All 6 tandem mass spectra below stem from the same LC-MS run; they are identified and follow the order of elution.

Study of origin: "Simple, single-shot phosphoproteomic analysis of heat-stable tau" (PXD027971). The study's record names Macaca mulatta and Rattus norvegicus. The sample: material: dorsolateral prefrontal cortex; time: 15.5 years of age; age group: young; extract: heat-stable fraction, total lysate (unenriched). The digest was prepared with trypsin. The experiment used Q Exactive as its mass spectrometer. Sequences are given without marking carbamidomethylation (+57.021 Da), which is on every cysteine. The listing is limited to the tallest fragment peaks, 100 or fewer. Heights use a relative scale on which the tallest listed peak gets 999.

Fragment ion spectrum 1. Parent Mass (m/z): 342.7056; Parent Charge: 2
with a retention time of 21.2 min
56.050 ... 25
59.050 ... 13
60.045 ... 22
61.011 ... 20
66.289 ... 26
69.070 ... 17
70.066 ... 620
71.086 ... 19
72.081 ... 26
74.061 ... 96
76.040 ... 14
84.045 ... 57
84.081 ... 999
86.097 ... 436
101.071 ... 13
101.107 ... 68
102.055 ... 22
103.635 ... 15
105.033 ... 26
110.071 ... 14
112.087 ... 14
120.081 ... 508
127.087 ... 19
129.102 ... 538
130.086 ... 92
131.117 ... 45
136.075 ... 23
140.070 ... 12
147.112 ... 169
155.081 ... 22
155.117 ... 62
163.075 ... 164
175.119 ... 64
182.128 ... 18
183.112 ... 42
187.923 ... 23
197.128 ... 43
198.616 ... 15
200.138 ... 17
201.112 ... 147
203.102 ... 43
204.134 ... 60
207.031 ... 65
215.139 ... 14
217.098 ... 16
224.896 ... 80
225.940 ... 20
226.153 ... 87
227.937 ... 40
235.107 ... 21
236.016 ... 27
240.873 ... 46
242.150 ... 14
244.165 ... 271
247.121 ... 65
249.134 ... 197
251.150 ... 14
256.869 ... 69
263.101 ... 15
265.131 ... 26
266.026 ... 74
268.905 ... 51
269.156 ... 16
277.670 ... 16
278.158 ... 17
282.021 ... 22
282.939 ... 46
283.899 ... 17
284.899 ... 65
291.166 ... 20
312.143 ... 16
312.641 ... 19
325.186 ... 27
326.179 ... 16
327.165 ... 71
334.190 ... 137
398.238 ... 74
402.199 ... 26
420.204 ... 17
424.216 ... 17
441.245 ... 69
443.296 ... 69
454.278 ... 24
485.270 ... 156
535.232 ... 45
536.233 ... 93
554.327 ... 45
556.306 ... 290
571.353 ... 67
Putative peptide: KASGPPK
Conf.: 99%
Lower-ranked matches: -
Mods: none | Calculated monoisotopic mass: 683.3966 Da | Precursor error: +0.0 ppm | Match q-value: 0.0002 | Organism: Macaca mulatta | Precursor neutral mass: 683.397 Da
Explained peaks: 60.045 (Imm-S); 70.066 (Imm-P); 84.081 (Imm-K-NH3); 101.107 (a1); 129.102 (y1-H2O); 130.086 (y1-NH3); 147.112 (y1); 182.128 (b2-H2O); 183.112 (b2-NH3); 200.138 (b2); 226.153 (y2-H2O); 244.165 (y2); 326.179 (b4-H2O); 327.165 (b4-NH3); 334.190 (prec-NH3(2+)); 398.238 (y4); 424.216 (b5-NH3); 441.245 (b5); 485.270 (y5); 556.306 (y6)

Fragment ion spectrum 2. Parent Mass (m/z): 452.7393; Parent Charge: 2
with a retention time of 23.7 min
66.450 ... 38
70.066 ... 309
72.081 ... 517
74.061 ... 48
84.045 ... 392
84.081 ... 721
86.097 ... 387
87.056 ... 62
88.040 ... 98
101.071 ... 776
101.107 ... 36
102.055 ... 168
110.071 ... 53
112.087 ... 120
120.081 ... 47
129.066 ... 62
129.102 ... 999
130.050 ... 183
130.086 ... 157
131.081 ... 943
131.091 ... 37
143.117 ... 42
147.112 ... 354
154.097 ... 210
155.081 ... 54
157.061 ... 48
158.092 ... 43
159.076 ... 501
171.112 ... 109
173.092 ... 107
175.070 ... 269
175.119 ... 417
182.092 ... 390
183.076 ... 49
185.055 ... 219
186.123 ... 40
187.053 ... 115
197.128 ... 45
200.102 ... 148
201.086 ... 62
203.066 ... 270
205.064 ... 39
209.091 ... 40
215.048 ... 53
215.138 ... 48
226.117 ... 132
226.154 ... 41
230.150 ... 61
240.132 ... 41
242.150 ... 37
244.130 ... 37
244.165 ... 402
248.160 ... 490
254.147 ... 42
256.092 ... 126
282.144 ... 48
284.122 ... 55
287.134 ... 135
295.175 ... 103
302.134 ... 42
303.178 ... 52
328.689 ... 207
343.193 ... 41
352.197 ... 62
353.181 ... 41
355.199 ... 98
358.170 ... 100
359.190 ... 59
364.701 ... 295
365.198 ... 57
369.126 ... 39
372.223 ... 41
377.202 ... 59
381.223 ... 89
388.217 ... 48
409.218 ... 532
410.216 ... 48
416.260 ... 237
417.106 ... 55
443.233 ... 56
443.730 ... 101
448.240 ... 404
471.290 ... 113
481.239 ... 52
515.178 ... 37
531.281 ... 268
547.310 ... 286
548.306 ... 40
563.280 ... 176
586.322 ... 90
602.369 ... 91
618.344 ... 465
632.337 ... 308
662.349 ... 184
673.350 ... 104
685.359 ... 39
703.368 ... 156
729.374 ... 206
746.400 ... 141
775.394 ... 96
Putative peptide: SAQAVAETK
Conf.: 99%
Lower-ranked matches: -
Mods: none | Calculated monoisotopic mass: 903.4662 Da | Precursor error: -2.3 ppm | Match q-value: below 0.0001 | Precursor neutral mass: 903.464 Da
Explained peaks: 72.081 (Imm-V); 74.061 (Imm-T); 84.045 (Imm-E-H2O); 84.081 (Imm-K-NH3); 101.071 (Imm-Q); 101.107 (Imm-K); 102.055 (Imm-E); 129.102 (y1-H2O); 130.086 (y1-NH3); 131.081 (a2); 131.091 (y1-NH3 iso1); 147.112 (y1); 159.076 (b2); 230.150 (y2-H2O); 242.150 (internal AVA); 248.160 (y2); 284.122 (internal AET-H2O); 287.134 (b3); 302.134 (internal AET); 358.170 (b4); 359.190 (y3-H2O); 364.701 (y7-H2O(2+)); 377.202 (y3); 409.218 (y8(2+)); 443.730 (prec-H2O(2+)); 448.240 (y4); 547.310 (y5); 618.344 (y6); 729.374 (y7-NH3); 746.400 (y7)

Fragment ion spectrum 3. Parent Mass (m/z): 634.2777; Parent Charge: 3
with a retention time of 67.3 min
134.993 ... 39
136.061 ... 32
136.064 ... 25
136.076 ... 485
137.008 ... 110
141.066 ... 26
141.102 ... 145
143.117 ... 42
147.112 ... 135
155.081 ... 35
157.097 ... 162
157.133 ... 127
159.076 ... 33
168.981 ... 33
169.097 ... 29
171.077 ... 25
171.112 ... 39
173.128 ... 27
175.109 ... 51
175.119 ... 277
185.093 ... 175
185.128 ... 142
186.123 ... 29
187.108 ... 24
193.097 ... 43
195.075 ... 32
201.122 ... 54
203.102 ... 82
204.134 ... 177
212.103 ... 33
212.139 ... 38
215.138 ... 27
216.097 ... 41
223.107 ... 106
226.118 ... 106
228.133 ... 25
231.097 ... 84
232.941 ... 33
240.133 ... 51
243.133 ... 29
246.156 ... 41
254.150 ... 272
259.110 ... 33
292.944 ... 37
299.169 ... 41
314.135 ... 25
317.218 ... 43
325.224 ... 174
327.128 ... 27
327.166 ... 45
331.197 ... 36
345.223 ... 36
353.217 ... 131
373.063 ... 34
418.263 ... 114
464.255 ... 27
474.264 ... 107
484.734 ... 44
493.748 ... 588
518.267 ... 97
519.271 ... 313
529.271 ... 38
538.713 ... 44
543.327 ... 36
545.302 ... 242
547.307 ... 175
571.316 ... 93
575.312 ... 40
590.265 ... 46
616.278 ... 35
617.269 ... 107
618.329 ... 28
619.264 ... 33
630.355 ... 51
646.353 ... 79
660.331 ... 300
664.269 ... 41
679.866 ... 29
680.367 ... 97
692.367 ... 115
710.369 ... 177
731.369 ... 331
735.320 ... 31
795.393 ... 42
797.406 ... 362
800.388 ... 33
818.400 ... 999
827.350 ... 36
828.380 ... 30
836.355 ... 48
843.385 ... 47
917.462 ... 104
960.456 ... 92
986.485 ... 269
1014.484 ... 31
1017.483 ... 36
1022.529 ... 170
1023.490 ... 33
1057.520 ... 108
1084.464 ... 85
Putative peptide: TTKS(ph)PSDSGYSYETIGK
Conf.: 85%
Lower-ranked matches: TTKSPS(ph)DSGYSYETIGK, probability 10%
The site of the modification is ambiguous.
Mods: phosphorylation on S4 | Calculated monoisotopic mass: 1899.8139 Da | Precursor error: -1.4 ppm | Precursor neutral mass: 1899.811 Da
Explained peaks (best match): 136.076 (Imm-Y); 147.112 (y1); 157.097 (b3-H2O(2+)); 175.109 (a2); 185.093 (b2-H2O); 186.123 (y2-H2O); 187.108 (y2-NH3); 201.122 (y4-NH3(2+)); 203.102 (b2); 204.134 (y2); 317.218 (y3); 331.197 (b3); 418.263 (y4); 547.307 (y5); 664.269 (b6-H2O); 692.367 (y6-H2O); 710.369 (y6); 797.406 (y7); 843.385 (b9-H3PO4); 960.456 (y8); 1017.483 (y9)

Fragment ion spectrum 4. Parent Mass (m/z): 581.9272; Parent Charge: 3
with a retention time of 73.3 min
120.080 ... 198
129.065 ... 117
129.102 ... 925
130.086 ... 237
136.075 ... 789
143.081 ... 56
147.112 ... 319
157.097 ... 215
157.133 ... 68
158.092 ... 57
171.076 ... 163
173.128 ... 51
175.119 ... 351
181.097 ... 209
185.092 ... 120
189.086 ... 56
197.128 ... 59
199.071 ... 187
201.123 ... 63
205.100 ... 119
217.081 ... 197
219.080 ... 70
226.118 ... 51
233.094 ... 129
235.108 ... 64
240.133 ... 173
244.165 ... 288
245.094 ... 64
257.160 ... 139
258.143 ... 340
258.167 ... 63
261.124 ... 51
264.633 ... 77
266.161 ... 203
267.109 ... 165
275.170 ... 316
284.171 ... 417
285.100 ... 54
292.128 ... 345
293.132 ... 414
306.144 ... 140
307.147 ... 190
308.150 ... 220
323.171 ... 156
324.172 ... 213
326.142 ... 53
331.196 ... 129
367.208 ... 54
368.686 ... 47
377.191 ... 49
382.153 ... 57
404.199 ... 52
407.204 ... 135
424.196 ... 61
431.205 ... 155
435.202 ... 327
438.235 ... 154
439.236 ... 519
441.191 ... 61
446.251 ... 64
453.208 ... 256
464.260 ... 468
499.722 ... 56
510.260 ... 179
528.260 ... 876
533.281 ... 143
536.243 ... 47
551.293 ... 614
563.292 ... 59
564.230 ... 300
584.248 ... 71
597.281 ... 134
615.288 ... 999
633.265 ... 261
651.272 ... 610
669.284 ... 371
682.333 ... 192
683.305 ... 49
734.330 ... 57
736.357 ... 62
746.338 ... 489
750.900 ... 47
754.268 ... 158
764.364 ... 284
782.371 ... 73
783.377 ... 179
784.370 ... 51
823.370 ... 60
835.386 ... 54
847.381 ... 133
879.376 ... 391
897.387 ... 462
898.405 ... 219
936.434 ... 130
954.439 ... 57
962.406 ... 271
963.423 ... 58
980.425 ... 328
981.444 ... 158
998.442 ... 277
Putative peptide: ESVHESIDTMSPM(ox)HK
Conf.: 99%
Lower-ranked matches: -
Mods: oxidation on M13 | Calculated monoisotopic mass: 1742.7604 Da | Precursor error: -0.3 ppm | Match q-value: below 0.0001 | Precursor neutral mass: 1742.760 Da
Explained peaks: 129.102 (y1-H2O); 130.086 (y1-NH3); 147.112 (y1); 157.097 (internal SP-CO); 173.128 (internal SI-CO); 185.092 (internal SP); 189.086 (a2); 199.071 (b2-H2O); 201.123 (internal SI); 205.100 (internal TM-CO); 217.081 (b2); 219.080 (internal MS); 233.094 (internal TM); 245.094 (internal PM(ox)); 264.633 (y4(2+)); 266.161 (y2-H2O); 267.109 (internal HE); 284.171 (y2); 285.100 (internal M(ox)H); 308.150 (y5(2+)); 326.142 (b6-H2O(2+)); 367.208 (y3-CH4SO); 382.153 (internal PM(ox)H); 424.196 (y7(2+)); 431.205 (y3); 435.202 (b4-H2O); 453.208 (b4); 464.260 (y4-CH4SO); 499.722 (b9(2+)); 528.260 (y4); 551.293 (y5-CH4SO); 597.281 (y5-H2O); 615.288 (y5); 651.272 (b6-H2O); 669.284 (b6); 682.333 (y6-CH4SO); 746.338 (y6); 782.371 (b7); 783.377 (y7-CH4SO); 847.381 (y7); 879.376 (b8-H2O); 897.387 (b8); 898.405 (y8-CH4SO); 962.406 (y8); 980.425 (b9-H2O); 998.442 (b9)

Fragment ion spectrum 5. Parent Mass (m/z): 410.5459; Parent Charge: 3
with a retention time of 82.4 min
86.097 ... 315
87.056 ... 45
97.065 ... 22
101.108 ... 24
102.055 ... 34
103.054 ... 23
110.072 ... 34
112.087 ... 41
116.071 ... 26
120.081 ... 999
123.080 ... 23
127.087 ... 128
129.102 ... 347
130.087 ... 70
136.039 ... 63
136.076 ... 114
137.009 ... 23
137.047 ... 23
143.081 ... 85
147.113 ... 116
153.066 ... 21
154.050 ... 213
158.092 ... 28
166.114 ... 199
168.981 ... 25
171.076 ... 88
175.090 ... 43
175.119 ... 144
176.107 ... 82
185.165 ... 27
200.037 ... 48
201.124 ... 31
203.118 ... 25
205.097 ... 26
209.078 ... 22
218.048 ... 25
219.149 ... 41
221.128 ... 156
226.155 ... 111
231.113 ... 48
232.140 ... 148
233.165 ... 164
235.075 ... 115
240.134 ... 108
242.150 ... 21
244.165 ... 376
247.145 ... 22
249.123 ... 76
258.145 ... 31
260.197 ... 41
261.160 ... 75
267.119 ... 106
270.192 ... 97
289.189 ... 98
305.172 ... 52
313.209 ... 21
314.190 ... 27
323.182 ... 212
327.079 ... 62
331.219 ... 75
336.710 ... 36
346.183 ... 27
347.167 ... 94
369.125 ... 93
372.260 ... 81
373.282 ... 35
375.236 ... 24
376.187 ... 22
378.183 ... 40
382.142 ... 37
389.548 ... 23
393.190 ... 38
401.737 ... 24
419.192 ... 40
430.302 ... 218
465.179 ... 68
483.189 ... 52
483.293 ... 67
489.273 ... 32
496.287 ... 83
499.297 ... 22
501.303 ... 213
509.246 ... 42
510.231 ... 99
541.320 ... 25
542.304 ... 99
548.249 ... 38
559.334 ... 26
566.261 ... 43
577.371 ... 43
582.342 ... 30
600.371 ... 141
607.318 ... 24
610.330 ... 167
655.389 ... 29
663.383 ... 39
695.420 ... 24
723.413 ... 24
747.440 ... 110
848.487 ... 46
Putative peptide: SM(ox)FTFVEKPK
Conf.: 99%
Lower-ranked matches: -
Mods: oxidation on M2 | Calculated monoisotopic mass: 1228.6162 Da | Precursor error: -0.3 ppm | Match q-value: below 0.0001 | Precursor neutral mass: 1228.616 Da
Explained peaks: 101.108 (Imm-K); 102.055 (Imm-E); 120.081 (Imm-F); 129.102 (y1-H2O); 130.087 (y1-NH3); 147.113 (y1); 171.076 (b2-CH4SO); 226.155 (y2-H2O); 235.075 (b2); 242.150 (y4-H2O(2+)); 244.165 (y2); 372.260 (y3); 376.187 (internal FVE); 382.142 (b3); 419.192 (b4-CH4SO); 465.179 (b4-H2O); 483.189 (b4); 483.293 (y4-H2O); 489.273 (y8-H2O(2+)); 501.303 (y4); 566.261 (b5-CH4SO); 600.371 (y5); 747.440 (y6); 848.487 (y7)

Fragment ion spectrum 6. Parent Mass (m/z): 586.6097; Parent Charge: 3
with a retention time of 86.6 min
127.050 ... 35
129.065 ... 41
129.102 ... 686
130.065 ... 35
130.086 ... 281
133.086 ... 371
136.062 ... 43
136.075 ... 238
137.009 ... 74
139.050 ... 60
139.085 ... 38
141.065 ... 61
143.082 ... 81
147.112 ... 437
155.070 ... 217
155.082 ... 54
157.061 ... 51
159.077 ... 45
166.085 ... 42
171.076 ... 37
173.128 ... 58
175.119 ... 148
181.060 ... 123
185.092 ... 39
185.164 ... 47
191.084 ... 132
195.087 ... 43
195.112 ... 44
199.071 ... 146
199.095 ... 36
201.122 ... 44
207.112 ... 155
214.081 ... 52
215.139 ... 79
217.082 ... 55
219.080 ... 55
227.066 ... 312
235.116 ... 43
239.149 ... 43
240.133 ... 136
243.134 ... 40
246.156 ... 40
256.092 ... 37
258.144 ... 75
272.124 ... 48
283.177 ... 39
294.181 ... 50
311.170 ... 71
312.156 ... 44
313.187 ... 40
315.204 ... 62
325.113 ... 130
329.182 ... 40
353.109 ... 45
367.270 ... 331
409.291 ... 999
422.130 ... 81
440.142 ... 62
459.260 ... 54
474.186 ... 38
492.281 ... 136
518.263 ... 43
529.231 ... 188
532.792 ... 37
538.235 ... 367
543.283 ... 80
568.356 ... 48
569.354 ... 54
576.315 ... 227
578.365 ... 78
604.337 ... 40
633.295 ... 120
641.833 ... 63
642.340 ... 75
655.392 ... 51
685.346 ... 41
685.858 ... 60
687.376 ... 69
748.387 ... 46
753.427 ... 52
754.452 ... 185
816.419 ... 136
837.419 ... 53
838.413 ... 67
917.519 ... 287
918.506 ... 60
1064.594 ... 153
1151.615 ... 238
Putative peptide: EDGSSMSFYVRPSPAK
Conf.: 99%
Lower-ranked matches: -
Mods: none | Calculated monoisotopic mass: 1756.8090 Da | Precursor error: -1.0 ppm | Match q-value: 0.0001 | Organism: Macaca mulatta | Precursor neutral mass: 1756.807 Da
Explained peaks: 129.102 (y1-H2O); 130.086 (y1-NH3); 136.075 (Imm-Y); 147.112 (y1); 201.122 (y2-NH3); 217.082 (a2); 227.066 (b2-H2O); 315.204 (y3); 459.260 (y8(2+)); 532.792 (y9(2+)); 576.315 (y10(2+)); 641.833 (y11(2+)); 642.340 (y11(2+) iso1); 655.392 (y6); 685.346 (y12(2+)); 748.387 (y14-H2O(2+)); 754.452 (y7); 917.519 (y8); 1064.594 (y9); 1151.615 (y10)